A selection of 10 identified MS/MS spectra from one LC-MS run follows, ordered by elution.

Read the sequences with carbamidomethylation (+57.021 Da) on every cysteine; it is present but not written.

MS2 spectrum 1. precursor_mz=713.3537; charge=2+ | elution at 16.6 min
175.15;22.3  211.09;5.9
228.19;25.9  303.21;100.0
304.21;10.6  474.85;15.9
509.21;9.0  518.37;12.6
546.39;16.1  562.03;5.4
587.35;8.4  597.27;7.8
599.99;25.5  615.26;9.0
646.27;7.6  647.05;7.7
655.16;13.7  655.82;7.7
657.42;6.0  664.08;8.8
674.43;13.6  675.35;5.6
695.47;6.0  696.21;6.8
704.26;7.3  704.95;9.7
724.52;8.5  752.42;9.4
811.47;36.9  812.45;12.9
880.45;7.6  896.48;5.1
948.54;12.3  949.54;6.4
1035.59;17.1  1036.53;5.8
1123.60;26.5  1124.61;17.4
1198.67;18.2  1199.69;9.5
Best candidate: VQYSHHQGADKR
Reliability: confident, 99%
Elemental formula: C60H92N22O19
Theoretical neutral mass: 1424.6909 Da
Intensity explained: 82%
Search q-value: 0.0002
Fragment matches: 175.15: y1, 211.09: b2-NH3, 228.19: b2, 303.21: y2, 474.85: y8 2+, 518.37: y9 2+, 546.39: y5, 587.35: a5, 597.27: b5-H2O, 599.99: y10 2+, 615.26: b5, 657.42: y6-NH3, 664.08: y11 2+, 674.43: y6, 675.35: y6 13C, 752.42: b6, 811.47: y7, 812.45: y7 13C, 880.45: b7, 948.54: y8, 949.54: y8 13C, 1035.59: y9, 1036.53: y9 13C, 1123.60: b10, 1124.61: b10 13C, 1198.67: y10, 1199.69: y10 13C

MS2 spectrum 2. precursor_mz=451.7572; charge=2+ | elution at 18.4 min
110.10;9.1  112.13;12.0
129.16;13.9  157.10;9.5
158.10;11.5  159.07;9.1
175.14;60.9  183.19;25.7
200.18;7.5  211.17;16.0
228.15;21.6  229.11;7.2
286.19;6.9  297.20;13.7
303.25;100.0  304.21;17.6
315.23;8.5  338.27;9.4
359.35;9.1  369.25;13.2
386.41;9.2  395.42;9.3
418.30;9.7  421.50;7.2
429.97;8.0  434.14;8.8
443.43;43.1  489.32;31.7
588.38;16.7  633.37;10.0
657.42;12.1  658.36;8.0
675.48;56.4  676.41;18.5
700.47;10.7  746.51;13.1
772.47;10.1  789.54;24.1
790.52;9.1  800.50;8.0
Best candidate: LNSVADKR
Reliability: confident, 99%
Elemental formula: C37H67N13O13
Theoretical neutral mass: 901.4981 Da
Intensity explained: 67%
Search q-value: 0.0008
Fragment matches: 157.10: y1-H2O, 158.10: y1-NH3, 175.14: y1, 200.18: a2, 211.17: b2-NH3, 228.15: b2, 286.19: y2-NH3, 297.20: b3-H2O, 303.25: y2, 315.23: b3, 338.27: y6 2+, 395.42: y7 2+, 418.30: y3, 489.32: y4, 588.38: y5, 657.42: y6-H2O, 675.48: y6, 676.41: y6 13C, 700.47: a7, 772.47: y7-NH3, 789.54: y7, 790.52: y7 13C

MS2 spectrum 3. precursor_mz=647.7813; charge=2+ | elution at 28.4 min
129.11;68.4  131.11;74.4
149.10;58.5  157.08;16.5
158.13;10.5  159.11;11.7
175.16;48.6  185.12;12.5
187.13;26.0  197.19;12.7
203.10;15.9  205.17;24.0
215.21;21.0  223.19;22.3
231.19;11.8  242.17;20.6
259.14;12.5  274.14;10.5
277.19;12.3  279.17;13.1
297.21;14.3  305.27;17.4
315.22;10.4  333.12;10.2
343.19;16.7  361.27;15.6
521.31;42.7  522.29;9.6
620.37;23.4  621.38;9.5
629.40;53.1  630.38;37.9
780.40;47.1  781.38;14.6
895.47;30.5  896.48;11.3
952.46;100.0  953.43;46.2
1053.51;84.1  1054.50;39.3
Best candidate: GALTGDCVCADR
Reliability: confident, 99%
Elemental formula: C49H83N17O20S2
Theoretical neutral mass: 1293.5442 Da
Intensity explained: 56%
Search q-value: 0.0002
Fragment matches: 129.11: b2, 175.16: y1, 242.17: b3, 315.22: a4, 343.19: b4, 361.27: y3, 521.31: y4, 522.29: y4 13C, 620.37: y5, 621.38: y5 13C, 780.40: y6, 781.38: y6 13C, 895.47: y7, 896.48: y7 13C, 952.46: y8, 953.43: y8 13C, 1053.51: y9, 1054.50: y9 13C

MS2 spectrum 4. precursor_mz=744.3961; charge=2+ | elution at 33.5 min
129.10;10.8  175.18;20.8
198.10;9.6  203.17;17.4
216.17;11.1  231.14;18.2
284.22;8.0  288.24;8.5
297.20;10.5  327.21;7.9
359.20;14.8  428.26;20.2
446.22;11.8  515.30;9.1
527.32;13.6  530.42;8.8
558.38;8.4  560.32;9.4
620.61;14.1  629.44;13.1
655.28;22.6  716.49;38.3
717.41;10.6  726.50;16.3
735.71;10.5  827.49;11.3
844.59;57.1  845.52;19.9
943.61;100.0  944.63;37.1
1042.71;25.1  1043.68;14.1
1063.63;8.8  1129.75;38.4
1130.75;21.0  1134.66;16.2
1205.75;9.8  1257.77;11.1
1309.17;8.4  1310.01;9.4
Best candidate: TEQSVVQSNAGVIR
Reliability: confident, 99%
Elemental formula: C61H106N20O23
Theoretical neutral mass: 1486.7740 Da
Intensity explained: 76%
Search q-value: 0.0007
Fragment matches: 175.18: y1, 203.17: a2, 231.14: b2, 288.24: y2, 359.20: b3, 428.26: b4-H2O, 446.22: b4, 515.30: y5, 527.32: b5-H2O, 620.61: y12-H2O 2+, 629.44: y6, 716.49: y7, 717.41: y7 13C, 735.71: precursor-H2O 2+, 827.49: y8-NH3, 844.59: y8, 845.52: y8 13C, 943.61: y9, 944.63: y9 13C, 1042.71: y10, 1043.68: y10 13C, 1129.75: y11, 1130.75: y11 13C, 1257.77: y12

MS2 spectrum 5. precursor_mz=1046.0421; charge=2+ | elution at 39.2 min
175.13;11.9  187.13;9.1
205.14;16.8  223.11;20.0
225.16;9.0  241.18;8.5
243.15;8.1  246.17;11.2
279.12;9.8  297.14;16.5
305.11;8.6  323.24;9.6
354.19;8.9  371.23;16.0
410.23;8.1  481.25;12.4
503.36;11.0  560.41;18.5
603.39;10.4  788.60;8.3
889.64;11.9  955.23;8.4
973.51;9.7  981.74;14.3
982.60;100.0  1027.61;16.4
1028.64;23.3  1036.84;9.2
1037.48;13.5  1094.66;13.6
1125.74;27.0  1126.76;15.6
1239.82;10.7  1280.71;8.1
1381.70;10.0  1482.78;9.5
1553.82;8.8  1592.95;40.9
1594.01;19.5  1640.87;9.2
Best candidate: QNAGQPQQNPALQNVNLTR
Reliability: confident, 99%
Elemental formula: C86H143N31O30
Theoretical neutral mass: 2090.0617 Da
Intensity explained: 40%
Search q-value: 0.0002
Fragment matches: 175.13: y1, 225.16: b2-H2O, 243.15: b2, 297.14: b3-NH3, 354.19: b4-NH3, 371.23: b4, 481.25: b5-H2O, 503.36: y4, 889.64: y16 2+, 1028.64: y9, 1125.74: y10, 1126.76: y10 13C, 1239.82: y11, 1592.95: y14, 1594.01: y14 13C

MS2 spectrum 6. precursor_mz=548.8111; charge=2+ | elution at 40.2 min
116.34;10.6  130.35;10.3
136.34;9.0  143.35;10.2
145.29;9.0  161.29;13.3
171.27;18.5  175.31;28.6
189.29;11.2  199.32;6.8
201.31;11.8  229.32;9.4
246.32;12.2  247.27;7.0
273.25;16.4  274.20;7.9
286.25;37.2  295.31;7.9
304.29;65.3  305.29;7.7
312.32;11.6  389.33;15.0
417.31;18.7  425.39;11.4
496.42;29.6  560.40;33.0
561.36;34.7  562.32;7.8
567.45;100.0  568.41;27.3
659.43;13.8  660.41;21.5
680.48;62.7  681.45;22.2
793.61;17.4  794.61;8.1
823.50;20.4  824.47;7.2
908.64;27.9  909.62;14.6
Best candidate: STDLIAAIHR
Reliability: confident, 99%
Elemental formula: C47H81N15O15
Theoretical neutral mass: 1095.6037 Da
Intensity explained: 67%
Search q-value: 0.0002
Fragment matches: 161.29: a2, 171.27: b2-H2O, 175.31: y1, 189.29: b2, 286.25: b3-H2O, 295.31: y2-NH3, 304.29: b3, 312.32: y2, 389.33: a4, 417.31: b4, 425.39: y3, 496.42: y4, 567.45: y5, 568.41: y5 13C, 680.48: y6, 681.45: y6 13C, 793.61: y7, 794.61: y7 13C, 908.64: y8, 909.62: y8 13C

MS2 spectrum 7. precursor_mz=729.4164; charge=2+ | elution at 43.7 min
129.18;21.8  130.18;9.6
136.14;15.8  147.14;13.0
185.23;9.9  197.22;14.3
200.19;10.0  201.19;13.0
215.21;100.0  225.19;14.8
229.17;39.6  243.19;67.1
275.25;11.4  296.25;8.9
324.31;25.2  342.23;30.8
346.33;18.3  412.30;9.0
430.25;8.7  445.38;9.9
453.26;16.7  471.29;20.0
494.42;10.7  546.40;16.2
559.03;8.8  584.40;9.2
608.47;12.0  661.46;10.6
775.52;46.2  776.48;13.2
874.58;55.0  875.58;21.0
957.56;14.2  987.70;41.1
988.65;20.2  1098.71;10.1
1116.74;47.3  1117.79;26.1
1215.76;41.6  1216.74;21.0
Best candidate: EIVELVNDTVAKK
Reliability: confident, 99%
Elemental formula: C64H112N16O22
Theoretical neutral mass: 1456.8137 Da
Intensity explained: 83%
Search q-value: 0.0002
Fragment matches: 129.18: y1-H2O, 147.14: y1, 215.21: a2, 225.19: b2-H2O, 243.19: b2, 275.25: y2, 324.31: b3-H2O, 342.23: b3, 346.33: y3, 445.38: y4, 453.26: b4-H2O, 471.29: b4, 494.42: y9 2+, 546.40: y5, 559.03: y10 2+, 584.40: b5, 608.47: y11 2+, 661.46: y6, 775.52: y7, 776.48: y7 13C, 874.58: y8, 875.58: y8 13C, 987.70: y9, 988.65: y9 13C, 1098.71: y10-H2O, 1116.74: y10, 1117.79: y10 13C, 1215.76: y11, 1216.74: y11 13C

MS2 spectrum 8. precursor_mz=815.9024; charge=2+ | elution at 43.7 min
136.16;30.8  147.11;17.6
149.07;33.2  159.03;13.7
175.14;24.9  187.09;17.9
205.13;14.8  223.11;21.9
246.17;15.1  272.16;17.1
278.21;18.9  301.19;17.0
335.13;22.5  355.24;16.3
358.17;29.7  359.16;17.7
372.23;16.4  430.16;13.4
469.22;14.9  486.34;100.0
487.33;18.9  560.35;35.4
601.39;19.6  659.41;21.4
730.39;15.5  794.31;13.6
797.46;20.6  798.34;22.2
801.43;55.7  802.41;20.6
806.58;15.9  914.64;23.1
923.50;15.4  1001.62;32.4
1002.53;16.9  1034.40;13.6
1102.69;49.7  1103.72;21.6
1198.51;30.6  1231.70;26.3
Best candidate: VGDGAETSIAEDPLTR
Reliability: confident, 99%
Elemental formula: C67H111N19O28
Theoretical neutral mass: 1629.7846 Da
Intensity explained: 49%
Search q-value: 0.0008
Fragment matches: 175.14: y1, 272.16: b3, 301.19: a4, 372.23: a5, 486.34: y4, 487.33: y4 13C, 601.39: y5, 730.39: y6, 801.43: y7, 802.41: y7 13C, 914.64: y8, 1001.62: y9, 1002.53: y9 13C, 1102.69: y10, 1103.72: y10 13C, 1231.70: y11

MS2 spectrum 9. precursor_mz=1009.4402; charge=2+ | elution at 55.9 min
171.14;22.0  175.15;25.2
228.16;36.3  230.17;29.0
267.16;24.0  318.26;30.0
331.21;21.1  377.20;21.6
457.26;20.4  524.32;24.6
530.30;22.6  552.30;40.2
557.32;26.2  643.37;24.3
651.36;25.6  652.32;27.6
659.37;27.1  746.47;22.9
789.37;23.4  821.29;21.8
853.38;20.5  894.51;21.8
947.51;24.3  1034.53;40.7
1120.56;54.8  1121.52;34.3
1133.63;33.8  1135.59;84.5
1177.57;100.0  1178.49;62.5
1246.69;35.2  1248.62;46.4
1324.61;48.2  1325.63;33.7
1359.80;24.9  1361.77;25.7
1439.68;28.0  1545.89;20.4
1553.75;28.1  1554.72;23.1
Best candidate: AVFFNDFGPENEVCCGR
Reliability: confident, 99%
Elemental formula: C87H124N24O28S2
Theoretical neutral mass: 2016.8458 Da
Intensity explained: 44%
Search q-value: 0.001
Fragment matches: 171.14: b2, 175.15: y1, 318.26: b3, 552.30: y4, 651.36: y5, 894.51: y7, 1120.56: y9, 1121.52: y9 13C, 1177.57: y10, 1178.49: y10 13C, 1324.61: y11, 1325.63: y11 13C, 1439.68: y12, 1553.75: y13, 1554.72: y13 13C

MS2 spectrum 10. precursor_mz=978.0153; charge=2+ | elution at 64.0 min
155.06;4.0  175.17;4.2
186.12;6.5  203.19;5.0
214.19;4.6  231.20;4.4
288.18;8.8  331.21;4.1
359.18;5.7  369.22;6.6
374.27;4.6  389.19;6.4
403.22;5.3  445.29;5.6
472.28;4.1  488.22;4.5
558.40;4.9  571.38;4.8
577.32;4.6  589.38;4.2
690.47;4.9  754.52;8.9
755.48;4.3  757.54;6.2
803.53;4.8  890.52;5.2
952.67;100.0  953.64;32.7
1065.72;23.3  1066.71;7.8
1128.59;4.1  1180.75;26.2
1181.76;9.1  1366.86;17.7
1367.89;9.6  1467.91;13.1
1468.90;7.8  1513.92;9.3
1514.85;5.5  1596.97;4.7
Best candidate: VMGAETWDIPTPVLAAQR
Reliability: confident, 99%
Elemental formula: C87H139N23O26S
Theoretical neutral mass: 1953.9982 Da
Intensity explained: 84%
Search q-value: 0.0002
Fragment matches: 175.17: y1, 203.19: a2, 214.19: b2-NH3, 231.20: b2, 288.18: b3, 331.21: a4, 359.18: b4, 374.27: y3, 445.29: y4, 488.22: b5, 558.40: y5, 571.38: b6-H2O, 589.38: b6, 754.52: y7, 755.48: y7 13C, 757.54: b7-H2O, 890.52: b8, 952.67: y9, 953.64: y9 13C, 1065.72: y10, 1066.71: y10 13C, 1180.75: y11, 1181.76: y11 13C, 1366.86: y12, 1367.89: y12 13C, 1467.91: y13, 1468.90: y13 13C, 1596.97: y14

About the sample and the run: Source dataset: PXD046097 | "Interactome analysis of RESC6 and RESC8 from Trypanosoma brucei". The sample was taken from Trypanosoma brucei. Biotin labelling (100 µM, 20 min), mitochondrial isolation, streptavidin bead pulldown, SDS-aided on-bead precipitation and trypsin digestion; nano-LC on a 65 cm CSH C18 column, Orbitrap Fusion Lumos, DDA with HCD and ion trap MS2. Conditions of this sample: strain: procyclic form 29-13; material: mitochondrial extract; extract: streptavidin pulldown of biotinylated proteins; genotype: RESC8-TurboID, RESC14 RNAi. Enzyme: trypsin. Spectra from Orbitrap Fusion Lumos, fragmentation method HCD. Fragments were measured at unit resolution, so match them within 0.5 m/z.